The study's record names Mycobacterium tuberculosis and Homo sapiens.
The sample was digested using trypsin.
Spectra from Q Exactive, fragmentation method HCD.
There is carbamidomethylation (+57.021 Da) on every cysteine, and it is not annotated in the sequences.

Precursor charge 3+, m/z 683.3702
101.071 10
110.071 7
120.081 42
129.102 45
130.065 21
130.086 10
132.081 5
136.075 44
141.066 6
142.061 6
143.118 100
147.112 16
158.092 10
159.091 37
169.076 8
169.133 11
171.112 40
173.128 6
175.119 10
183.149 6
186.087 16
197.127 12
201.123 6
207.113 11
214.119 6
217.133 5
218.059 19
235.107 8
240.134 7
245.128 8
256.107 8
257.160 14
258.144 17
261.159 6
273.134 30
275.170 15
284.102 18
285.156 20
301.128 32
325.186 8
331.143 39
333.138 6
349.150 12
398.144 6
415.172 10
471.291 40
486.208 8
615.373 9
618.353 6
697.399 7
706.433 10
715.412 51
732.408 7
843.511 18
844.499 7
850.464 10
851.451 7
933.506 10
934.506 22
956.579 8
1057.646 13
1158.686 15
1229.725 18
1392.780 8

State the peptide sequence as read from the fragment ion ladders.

Precursor m/z = 683.3702, charge = 3+, neutral mass = 2047.089 Da.

y ladder, starting at 19.018 for water plus a proton, read from the C-terminus:
y1 147.112: +128.094 = K
y2 275.170: +128.058 = Q
y4 471.291: +196.121 = perhaps P + V (order unknown)
y5 618.353: +147.062 = F
y6 715.412: +97.059 = P
y7 843.511: +128.099 = K
y8 956.579: +113.068 = L/I
y9 1057.646: +101.067 = T
y10 1158.686: +101.040 = T
y11 1229.725: +71.039 = A
y12 1392.780: +163.055 = Y
Final y -> MH+: 655.32 = residues left unassigned

b ladder from the N-terminus, baseline proton = 1.007:
b2 171.112: +170.105 = perhaps A + V, or G + L/I (order unknown)
b3 285.156: +114.044 = N

From b 285.156, y 1392.780 and the neutral mass: 371.17 = residues left unassigned

These singly charged ions give only part of the sequence: <170.105>N<371.17>YATTLKPF<196.121>QK. Read L as L or I.

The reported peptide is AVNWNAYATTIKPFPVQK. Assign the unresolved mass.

170.105: AV, 170.106 by calculation
371.17: WNA, 371.159 by calculation
196.121: PV, 196.121 by calculation
Calculated mass 2047.089 Da; observed 2047.089 Da.

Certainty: 99%
Annotation: 101.07 [imm. Q], 120.08 [imm. F], 129.10 [y1-H2O], 130.09 [y1-NH3], 136.08 [imm. Y], 143.12 [a2], 147.11 [y1], 158.09 [internal-NA-CO], 159.09 [imm. W], 169.13 [internal-PV-CO], 171.11 [b2], 186.09 [internal-NA], 197.13 [internal-PV], 207.11 [internal-AY-CO], 214.12 [internal-VN], 217.13 [internal-PF-CO], 235.11 [internal-AY], 245.13 [internal-PF], 257.16 [a3], 258.14 [y2-NH3], 273.13 [internal-NW-CO], 275.17 [y2], 285.16 [b3], 301.13 [internal-NW], 325.19 [internal-PVQ], 349.15 [internal-NAY], 415.17 [internal-NWN], 471.29 [y4], 486.21 [internal-NWNA], 615.37 [y11^2], 618.35 [y5], 715.41 [y6], 732.41 [y13^2], 843.51 [y7], 956.58 [y8], 1057.65 [y9], 1158.69 [y10], 1229.73 [y11], 1392.78 [y12]